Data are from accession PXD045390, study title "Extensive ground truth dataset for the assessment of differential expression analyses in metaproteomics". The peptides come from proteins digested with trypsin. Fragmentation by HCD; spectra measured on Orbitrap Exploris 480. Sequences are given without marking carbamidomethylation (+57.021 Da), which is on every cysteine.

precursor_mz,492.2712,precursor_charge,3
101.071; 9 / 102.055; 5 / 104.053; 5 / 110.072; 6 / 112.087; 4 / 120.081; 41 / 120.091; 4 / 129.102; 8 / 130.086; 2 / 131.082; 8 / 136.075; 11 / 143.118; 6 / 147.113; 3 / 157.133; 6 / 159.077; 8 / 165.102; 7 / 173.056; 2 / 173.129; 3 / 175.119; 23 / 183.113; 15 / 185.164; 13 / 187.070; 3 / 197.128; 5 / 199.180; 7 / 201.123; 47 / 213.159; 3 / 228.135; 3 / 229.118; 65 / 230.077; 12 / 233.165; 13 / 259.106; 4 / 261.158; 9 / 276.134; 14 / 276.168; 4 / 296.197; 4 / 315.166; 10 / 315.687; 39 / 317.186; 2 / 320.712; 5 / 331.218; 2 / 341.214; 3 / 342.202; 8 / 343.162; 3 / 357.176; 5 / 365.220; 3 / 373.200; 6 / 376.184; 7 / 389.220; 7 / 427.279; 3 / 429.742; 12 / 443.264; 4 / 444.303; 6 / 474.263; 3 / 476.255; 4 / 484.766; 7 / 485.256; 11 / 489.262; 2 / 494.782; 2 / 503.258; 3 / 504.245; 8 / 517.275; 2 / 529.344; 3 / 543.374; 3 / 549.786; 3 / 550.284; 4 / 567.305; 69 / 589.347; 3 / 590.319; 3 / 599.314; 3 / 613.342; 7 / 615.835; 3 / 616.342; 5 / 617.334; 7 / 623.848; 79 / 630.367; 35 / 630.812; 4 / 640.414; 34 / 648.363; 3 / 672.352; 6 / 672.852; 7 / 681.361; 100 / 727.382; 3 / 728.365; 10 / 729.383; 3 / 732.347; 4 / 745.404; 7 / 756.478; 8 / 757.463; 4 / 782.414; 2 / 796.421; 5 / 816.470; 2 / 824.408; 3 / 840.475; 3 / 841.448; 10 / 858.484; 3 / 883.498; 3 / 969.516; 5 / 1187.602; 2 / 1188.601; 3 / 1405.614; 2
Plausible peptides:
  IDLFQLDGEIRR (very high)
PTMs: none
Formula: C65H107N19O20
Calculated monoisotopic mass: 1473.7940 Da
Share of listed intensity explained: 71%
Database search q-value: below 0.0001
Measured neutral mass: 1473.792 Da
Order not shown by the fragments: F4-Q5, G8-E9
Fragment matches:
| m/z | ion |
|---|---|
| 175.119 | y(1) |
| 331.218 | y(2) |
| 444.303 | y(3) |
| 630.367 | y(5) |
| 315.687 | y(5)++ |
| 373.200 | y(6)++ |
| 858.484 | y(7) |
| 429.742 | y(7)++ |
| 567.305 | y(9)++ |
| 623.848 | y(10)++ |
| 681.361 | y(11)++ |
| 229.118 | b(2) |
| 342.202 | b(3) |
| 617.334 | b(5) |
| 427.279 | y(3)-NH3 |
| 613.342 | y(5)-NH3 |
| 727.382 | y(6)-H2O |
| 728.365 | y(6)-NH3 |
| 840.475 | y(7)-H2O |
| 841.448 | y(7)-NH3 |
| 969.516 | y(8)-NH3 |
| 484.766 | y(8)-H2O++ |
| 485.256 | y(8)-NH3++ |
| 672.352 | y(11)-H2O++ |
| 672.852 | y(11)-NH3++ |
| 599.314 | b(5)-H2O |
| 201.123 | a(2) |
| 159.077 | int(GE-CO) |
| 173.056 | int(DG) |
| 187.070 | int(GE) |
| 233.165 | int(LF-CO) |
| 261.158 | int(LF) |
| 276.134 | int(FQ) |
| 357.176 | int(QLD) |
| 376.184 | int(DLF) |
| 389.220 | int(LFQ) |
| 504.245 | int(DLFQ) |
| 101.071 | immonium Q |
| 102.055 | immonium E |
| 112.087 | immonium R-NH3 |
| 120.081 | immonium F |